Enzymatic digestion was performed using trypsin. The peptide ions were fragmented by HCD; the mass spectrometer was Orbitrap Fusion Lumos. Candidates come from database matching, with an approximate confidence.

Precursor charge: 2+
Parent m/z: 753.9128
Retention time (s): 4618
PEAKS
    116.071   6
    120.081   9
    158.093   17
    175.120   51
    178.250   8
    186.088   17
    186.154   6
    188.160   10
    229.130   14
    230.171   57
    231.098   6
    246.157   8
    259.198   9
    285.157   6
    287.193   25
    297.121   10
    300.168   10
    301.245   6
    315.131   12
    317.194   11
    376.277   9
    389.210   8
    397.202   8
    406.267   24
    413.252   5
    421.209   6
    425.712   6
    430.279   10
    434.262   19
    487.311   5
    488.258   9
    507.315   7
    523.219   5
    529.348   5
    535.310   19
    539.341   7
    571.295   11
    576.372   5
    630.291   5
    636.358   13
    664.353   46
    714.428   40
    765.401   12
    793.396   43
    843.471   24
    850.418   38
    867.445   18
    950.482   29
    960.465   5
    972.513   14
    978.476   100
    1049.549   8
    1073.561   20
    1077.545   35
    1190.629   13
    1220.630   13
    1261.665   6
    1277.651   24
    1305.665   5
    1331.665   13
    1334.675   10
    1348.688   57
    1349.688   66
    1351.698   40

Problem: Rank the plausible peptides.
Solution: [TMT6plex]-GFTEEGQVLAAR
Conf.: high, 99%
Alternative assignments: none close

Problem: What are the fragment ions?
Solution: 175.120: y1; 246.157: y2; 317.194: y3; 430.279: y4; 529.348: y5; 714.428: y7; 843.471: y8; 972.513: y9; 1073.561: y10; 1220.630: y11; 287.193: b1; 434.262: b2; 535.310: b3; 664.353: b4; 793.396: b5; 850.418: b6; 978.476: b7; 1077.545: b8; 1190.629: b9; 1261.665: b10; 158.093: y1-NH3; 229.130: y2-NH3; 300.168: y3-NH3; 413.252: y4-NH3; 960.465: b7-H2O; 259.198: a1; 406.267: a2; 507.315: a3; 636.358: a4; 765.401: a5; 950.482: a7; 1049.549: a8; 186.088: int GQ; 231.098: int TE; 285.157: int GQV; 297.121: int EGQ-H2O; 315.131: int EGQ; 120.081: imm(F); 230.171: cleaved tag

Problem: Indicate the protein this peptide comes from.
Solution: Efflux transporter, RND family, MFP subunit (Dhaf_4678, B8FXS4), residues 74 to 85.

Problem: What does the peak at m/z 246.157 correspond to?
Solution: Assignment for m/z 246.157: y2, i.e. the last 2 residues (AR), charge 1+.

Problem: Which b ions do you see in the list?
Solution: b1, b2, b3, b4, b5, b6, b7, b8, b9 and b10.